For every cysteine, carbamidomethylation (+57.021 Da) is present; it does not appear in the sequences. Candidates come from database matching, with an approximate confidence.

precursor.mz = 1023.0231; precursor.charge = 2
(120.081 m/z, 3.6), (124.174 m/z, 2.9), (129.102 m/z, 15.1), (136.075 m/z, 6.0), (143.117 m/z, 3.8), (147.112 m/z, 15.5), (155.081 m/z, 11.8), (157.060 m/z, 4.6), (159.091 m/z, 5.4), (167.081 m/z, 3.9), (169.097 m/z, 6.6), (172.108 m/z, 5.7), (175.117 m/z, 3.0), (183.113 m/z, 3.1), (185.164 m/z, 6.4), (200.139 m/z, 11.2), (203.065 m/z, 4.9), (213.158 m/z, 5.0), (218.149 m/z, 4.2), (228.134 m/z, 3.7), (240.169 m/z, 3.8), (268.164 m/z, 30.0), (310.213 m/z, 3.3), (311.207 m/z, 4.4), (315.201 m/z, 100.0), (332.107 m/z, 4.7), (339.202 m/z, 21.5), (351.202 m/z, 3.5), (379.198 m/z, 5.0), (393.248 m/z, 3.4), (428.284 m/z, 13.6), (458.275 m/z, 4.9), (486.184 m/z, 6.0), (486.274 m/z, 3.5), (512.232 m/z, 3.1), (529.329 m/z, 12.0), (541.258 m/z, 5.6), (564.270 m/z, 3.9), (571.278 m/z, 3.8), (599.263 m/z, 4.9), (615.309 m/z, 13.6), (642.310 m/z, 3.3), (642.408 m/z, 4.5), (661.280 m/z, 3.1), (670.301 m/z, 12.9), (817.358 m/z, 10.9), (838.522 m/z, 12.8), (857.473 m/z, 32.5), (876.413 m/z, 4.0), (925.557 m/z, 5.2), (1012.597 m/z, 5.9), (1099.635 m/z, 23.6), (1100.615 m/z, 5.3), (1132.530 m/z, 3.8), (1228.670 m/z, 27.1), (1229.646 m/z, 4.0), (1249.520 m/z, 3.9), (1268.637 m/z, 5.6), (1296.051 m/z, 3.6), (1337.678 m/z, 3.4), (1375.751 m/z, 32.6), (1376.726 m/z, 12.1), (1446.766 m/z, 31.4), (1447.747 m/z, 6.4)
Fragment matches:
315.201: y3
1375.751: y13
857.473: y17(2+)
1446.766: y14
268.164: internal PGL
1228.670: y12
1099.635: y11
339.202: internal PGLA
147.112: y1
129.102: y1-18
428.284: y4
615.309: internal PGLAFE
670.301: b7
529.329: y5
155.081: internal PG
200.139: y2-18
817.358: b8
169.097: internal PA
185.164: internal VI-28
486.184: b5
1012.597: y10
925.557: y9
213.158: internal VI
599.263: b6
203.065: b2
332.107: b3
642.408: y6
218.149: y2
120.081: immonium F
310.213: internal PVI
642.310: a7
Peptide: SDEPGLAFESSSPVITIPAK, probability 0.99
Modified residues: none
Chemical formula: C91H145N21O32
Precursor error: -2.3 ppm
Explained intensity: 76%
Protein match: GYF domain-containing protein (DDB_G0279309, Q54WZ1)
Taxon: Dictyostelium discoideum
Order not fixed by the main ion series: S1-D2, P4-G5, S12-V14

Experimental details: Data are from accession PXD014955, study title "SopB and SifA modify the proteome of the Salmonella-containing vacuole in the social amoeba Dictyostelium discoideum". Organisms in this study: Dictyostelium discoideum and Salmonella enterica subsp. enterica serovar Typhimurium str. 14028S. The sample: fraction: gel slice 3. Proteins were digested with trypsin. The instrument was Q Exactive, and the fragmentation method was HCD.